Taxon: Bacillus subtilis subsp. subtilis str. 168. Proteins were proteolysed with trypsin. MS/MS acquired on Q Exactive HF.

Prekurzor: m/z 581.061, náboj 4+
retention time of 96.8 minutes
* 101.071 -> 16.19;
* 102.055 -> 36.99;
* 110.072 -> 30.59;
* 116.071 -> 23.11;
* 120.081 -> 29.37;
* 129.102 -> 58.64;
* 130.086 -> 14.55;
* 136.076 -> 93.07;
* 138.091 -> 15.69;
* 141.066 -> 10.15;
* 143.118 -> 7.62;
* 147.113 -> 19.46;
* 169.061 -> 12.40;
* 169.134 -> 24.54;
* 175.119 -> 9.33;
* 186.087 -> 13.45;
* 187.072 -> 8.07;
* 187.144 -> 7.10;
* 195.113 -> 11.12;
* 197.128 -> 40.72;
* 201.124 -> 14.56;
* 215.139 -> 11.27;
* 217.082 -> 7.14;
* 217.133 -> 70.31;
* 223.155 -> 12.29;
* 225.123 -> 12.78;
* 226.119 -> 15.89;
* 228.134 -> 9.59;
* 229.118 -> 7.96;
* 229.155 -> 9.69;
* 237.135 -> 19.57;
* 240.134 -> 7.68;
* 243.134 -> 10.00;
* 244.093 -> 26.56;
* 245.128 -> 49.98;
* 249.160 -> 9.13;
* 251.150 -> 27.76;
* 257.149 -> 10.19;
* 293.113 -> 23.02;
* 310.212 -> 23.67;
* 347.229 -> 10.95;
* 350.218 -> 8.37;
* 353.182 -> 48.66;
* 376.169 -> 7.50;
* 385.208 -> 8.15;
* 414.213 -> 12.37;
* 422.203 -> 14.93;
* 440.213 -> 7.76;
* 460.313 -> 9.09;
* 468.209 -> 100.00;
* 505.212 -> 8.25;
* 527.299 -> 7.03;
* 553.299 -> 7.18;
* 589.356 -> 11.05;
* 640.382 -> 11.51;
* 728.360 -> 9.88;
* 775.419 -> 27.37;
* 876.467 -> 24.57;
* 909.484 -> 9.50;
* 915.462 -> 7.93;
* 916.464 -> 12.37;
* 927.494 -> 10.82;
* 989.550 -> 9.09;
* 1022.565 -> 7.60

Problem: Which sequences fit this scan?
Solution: YLHLIADTIYELTGEELSIK
P(correct): 99%

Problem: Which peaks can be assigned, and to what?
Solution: immonium E 102.06 | immonium H 110.07 | y1-H2O 129.10 | y1-NH3 130.09 | immonium Y 136.08 | y1 147.11 | a2 249.16 | y3 347.23 | b3 414.21 | y4 460.31 | b4 527.30 | y5 589.36 | b5 640.38 | y7 775.42 | y8 876.47 | b8-H2O 909.48 | b8 927.49 | y9 989.55 | b9-H2O 1022.57

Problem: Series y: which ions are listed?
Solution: y1, y3, y4, y5, y7, y8 and y9.

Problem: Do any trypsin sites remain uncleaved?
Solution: No site was missed.

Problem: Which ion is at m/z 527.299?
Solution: The m/z 527.299 peak is b4, meaning the first 4 residues (YLHL), charge 1+.